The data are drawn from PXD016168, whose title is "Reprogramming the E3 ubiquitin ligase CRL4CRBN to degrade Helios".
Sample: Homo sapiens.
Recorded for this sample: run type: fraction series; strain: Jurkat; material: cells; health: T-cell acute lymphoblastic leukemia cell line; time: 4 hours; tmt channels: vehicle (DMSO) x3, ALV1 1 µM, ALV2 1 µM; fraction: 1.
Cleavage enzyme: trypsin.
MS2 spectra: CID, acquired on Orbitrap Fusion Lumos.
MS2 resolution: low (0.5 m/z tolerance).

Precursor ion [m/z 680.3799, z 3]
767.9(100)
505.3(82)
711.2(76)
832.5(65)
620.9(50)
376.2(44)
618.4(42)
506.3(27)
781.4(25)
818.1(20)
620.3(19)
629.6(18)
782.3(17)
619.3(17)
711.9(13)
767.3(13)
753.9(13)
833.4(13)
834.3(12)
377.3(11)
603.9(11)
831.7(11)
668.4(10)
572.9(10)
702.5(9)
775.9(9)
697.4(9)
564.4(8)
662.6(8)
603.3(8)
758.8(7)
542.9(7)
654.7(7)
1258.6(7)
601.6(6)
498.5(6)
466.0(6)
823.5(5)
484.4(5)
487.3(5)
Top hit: (tmt)-LQFPQSQAEYIEK(tmt)
P(correct): 90%
Modifications: a TMT 6/10/11-plex tag on the N-terminus and a TMT 6/10/11-plex tag on K13; Molecular formula: C88[13C]8H149N19[15N]2O27; Precursor mass error: +1.9 ppm; Explained intensity: 70%; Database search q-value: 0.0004; Protein match: Box C/D snoRNA protein 1 (ZNHIT6, Q9NWK9); Position in protein: 350-362; Protein's organism: Homo sapiens; Observed mass: 2038.118 Da; Stretches of unproven order: L1-S6, Q7-E9, Y10-I11
Fragment matches:
767.9(100) b11++
505.3(82) y2
711.2(76) y10++ or b10++
832.5(65) b12++
620.9(50) b9-H2O++
376.2(44) y1
618.4(42) y3 or b3
506.3(27) y2 M+1
781.4(25) y4
818.1(20) none
620.3(19) none
629.6(18) none
782.3(17) none
619.3(17) none
711.9(13) none
767.3(13) none
753.9(13) none
833.4(13) none
834.3(12) none
377.3(11) y1 M+1
603.9(11) none
831.7(11) none
668.4(10) none
572.9(10) none
702.5(9) b10-H2O++ or y10-H2O++
775.9(9) y11-H2O++
697.4(9) b4-H2O
564.4(8) none
662.6(8) none
603.3(8) none
758.8(7) b11-H2O++
542.9(7) none
654.7(7) none
1258.6(7) b9
601.6(6) none
498.5(6) none
466.0(6) b6++
823.5(5) b12-H2O++
484.4(5) none
487.3(5) y2-H2O